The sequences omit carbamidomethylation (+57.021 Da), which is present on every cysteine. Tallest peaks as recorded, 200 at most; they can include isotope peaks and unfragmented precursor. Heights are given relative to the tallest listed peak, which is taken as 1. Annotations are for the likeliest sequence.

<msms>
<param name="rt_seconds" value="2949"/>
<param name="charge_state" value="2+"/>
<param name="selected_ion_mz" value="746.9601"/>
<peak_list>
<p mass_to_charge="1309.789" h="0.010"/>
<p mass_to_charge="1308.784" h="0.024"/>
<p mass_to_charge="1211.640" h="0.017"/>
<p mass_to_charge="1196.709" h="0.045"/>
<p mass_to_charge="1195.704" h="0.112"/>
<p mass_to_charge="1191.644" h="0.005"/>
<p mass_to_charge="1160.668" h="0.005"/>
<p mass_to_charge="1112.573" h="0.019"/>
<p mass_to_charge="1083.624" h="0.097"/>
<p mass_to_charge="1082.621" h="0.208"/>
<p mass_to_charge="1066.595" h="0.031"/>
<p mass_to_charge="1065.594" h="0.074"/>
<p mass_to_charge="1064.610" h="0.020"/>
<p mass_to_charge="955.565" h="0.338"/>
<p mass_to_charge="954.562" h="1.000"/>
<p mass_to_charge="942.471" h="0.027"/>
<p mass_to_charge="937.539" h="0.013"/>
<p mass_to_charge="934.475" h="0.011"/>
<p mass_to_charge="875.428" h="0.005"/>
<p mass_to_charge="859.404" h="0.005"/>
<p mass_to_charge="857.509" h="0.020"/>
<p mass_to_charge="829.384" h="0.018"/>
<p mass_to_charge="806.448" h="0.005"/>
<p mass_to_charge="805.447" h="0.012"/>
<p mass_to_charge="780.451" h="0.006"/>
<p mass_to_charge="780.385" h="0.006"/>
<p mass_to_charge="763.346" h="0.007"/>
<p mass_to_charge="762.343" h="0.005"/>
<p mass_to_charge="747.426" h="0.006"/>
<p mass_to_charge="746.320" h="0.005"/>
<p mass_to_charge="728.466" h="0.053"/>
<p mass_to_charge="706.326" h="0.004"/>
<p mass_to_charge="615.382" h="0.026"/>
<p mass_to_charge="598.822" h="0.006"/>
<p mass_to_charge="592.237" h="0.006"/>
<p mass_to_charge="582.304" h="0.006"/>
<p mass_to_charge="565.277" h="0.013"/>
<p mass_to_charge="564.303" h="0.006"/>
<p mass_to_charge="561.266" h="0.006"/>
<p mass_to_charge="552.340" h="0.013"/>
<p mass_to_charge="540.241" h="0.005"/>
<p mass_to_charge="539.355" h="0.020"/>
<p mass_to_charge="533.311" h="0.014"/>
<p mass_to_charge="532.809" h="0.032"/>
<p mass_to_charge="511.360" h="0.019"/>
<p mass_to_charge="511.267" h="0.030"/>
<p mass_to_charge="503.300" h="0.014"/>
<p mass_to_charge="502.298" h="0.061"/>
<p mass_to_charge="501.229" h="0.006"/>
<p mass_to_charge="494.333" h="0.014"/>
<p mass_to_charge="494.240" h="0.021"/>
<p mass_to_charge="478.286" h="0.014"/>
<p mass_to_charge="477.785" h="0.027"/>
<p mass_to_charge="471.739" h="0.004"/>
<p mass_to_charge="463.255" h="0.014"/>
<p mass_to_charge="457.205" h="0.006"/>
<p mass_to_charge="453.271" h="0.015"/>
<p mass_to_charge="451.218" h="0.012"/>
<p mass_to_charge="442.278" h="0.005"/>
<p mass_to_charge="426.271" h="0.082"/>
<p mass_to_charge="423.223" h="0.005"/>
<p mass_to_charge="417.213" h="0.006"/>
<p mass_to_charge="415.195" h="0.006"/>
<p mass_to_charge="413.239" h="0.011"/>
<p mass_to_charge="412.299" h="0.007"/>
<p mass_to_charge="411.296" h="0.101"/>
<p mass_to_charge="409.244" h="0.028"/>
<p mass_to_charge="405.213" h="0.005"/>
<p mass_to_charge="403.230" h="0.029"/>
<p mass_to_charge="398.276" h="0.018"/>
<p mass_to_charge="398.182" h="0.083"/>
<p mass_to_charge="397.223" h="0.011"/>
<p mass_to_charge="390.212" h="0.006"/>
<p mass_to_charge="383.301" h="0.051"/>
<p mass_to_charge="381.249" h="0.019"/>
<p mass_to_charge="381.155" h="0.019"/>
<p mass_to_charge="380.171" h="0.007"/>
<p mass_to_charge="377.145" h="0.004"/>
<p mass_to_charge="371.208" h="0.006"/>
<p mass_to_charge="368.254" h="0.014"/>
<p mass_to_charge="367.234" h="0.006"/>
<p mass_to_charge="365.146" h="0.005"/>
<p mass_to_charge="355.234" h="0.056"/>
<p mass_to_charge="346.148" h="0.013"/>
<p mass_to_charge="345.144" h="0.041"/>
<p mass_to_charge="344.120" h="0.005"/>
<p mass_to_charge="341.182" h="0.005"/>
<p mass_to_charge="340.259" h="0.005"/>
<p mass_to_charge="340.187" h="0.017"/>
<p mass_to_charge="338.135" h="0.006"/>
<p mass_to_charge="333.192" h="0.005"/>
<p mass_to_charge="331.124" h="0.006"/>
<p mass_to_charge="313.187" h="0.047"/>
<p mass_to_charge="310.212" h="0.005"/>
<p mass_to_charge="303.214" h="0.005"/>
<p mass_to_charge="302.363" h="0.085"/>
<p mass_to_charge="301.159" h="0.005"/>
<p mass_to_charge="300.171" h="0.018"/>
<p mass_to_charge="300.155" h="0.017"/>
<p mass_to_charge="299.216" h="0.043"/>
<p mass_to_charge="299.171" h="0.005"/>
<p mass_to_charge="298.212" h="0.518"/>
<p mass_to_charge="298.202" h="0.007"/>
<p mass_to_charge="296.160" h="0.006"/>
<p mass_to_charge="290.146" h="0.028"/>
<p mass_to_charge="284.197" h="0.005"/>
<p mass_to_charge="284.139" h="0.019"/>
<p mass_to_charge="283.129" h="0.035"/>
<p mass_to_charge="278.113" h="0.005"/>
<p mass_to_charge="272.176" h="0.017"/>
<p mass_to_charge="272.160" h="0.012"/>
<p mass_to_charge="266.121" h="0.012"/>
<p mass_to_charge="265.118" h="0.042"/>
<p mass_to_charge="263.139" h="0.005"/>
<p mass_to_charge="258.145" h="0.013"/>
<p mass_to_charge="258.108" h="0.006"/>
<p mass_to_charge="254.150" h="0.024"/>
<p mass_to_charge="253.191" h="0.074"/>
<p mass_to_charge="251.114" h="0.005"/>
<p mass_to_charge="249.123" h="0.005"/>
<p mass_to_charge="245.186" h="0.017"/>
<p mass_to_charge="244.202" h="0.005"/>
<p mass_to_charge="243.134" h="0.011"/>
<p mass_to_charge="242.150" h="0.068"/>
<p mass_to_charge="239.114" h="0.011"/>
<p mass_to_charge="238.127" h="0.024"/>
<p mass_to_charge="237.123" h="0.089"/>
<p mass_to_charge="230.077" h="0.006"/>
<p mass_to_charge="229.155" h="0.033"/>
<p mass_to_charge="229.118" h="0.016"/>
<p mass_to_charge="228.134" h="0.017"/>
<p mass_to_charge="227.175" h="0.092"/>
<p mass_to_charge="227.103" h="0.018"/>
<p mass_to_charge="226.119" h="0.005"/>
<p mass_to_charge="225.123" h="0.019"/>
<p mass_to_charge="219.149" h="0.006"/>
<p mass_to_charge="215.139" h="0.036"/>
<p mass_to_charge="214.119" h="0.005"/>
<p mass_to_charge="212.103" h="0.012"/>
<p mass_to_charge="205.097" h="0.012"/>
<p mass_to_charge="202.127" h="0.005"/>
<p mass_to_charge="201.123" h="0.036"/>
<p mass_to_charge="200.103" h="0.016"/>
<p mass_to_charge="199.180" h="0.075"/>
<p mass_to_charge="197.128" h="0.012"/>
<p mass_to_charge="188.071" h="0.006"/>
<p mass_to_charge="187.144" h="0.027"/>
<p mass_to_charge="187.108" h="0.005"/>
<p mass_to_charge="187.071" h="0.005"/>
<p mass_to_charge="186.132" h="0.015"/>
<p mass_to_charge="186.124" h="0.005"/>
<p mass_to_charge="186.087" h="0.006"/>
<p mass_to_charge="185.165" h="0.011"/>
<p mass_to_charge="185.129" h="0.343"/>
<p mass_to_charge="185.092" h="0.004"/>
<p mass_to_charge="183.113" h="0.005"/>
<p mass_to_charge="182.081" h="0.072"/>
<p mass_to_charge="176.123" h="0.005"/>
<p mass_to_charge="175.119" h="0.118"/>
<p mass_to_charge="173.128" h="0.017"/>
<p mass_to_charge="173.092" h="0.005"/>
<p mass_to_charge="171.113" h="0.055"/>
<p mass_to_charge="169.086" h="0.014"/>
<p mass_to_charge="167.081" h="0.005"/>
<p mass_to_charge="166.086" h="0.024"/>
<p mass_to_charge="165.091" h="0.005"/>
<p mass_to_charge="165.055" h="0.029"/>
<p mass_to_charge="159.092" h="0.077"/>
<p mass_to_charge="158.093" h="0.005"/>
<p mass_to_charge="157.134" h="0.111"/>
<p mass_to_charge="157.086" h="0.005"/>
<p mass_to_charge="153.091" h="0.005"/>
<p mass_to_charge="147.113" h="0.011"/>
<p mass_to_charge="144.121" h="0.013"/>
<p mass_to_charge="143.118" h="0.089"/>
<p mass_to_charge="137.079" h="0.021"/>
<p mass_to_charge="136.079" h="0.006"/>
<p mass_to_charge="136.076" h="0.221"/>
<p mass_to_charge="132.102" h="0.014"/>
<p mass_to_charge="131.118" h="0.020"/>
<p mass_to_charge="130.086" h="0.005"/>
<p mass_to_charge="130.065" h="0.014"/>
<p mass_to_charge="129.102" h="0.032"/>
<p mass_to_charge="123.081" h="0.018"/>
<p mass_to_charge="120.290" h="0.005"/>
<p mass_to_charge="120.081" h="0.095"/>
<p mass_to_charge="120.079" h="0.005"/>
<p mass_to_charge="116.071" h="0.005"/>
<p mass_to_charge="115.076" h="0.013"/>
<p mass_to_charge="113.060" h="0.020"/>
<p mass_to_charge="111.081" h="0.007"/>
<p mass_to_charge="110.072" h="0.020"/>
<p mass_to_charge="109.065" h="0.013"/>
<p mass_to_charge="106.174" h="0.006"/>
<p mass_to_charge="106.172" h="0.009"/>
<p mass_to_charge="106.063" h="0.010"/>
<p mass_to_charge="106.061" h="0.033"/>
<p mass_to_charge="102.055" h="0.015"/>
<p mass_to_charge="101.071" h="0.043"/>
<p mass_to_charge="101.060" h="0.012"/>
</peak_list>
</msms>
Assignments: 175.119 -> y1, 290.146 -> y2, 403.230 -> y3, 502.298 -> y4, 615.382 -> y5, 728.466 -> y6, 857.509 -> y7, 954.562 -> y8, 477.785 -> y8^2, 1082.621 -> y9, 1195.704 -> y10, 1308.784 -> y11, 185.129 -> b2, 298.212 -> b3, 411.296 -> b4, 539.355 -> b5, 158.093 -> y1-NH3, 937.539 -> y8-NH3, 1064.610 -> y9-H2O, 1065.594 -> y9-NH3, 532.809 -> y9-H2O^2, 157.134 -> a2, 383.301 -> a4, 511.360 -> a5, 199.180 -> LL-CO internal, 201.123 -> ID-CO internal, 215.139 -> EL-CO internal, 225.123 -> EL-H2O internal, 226.119 -> QP internal, 227.103 -> PE internal, 227.175 -> LL internal, 229.118 -> ID internal, 242.150 -> LQ internal, 243.134 -> EL internal, 340.187 -> PEL internal, 340.259 -> LLL internal, 355.234 -> LLQ internal, 453.271 -> PELI internal, 552.340 -> PELIV internal, 101.071 -> imm(Q), 102.055 -> imm(E), 176.123 -> y1 iso1, 202.127 -> ID-CO internal iso1, 299.216 -> b3 iso1, 412.299 -> b4 iso1, 478.286 -> y8^2 iso1, 503.300 -> y4 iso1, 533.311 -> y9-H2O^2 iso1, 955.565 -> y8 iso1, 1066.595 -> y9-NH3 iso1, 1083.624 -> y9 iso1, 1196.709 -> y10 iso1, 1309.789 -> y11 iso1
Peptide: ALLLQPELIVIDR 0.85; alternatively AILLQPELIVIDR 0.10
The sequence fits with Ile and with Leu.
Modifications: none | Molecular formula: C69H121N17O19 | Theoretical neutral mass: 1491.9025 Da | Backbone bonds with an ion: 11 of 12 | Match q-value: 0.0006 | Neutral mass: 1491.906 Da

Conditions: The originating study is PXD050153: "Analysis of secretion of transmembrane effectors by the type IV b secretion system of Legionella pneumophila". This one is from Legionella pneumophila. The enzyme used for digestion was trypsin. Fragmentation: HCD; instrument: Q Exactive.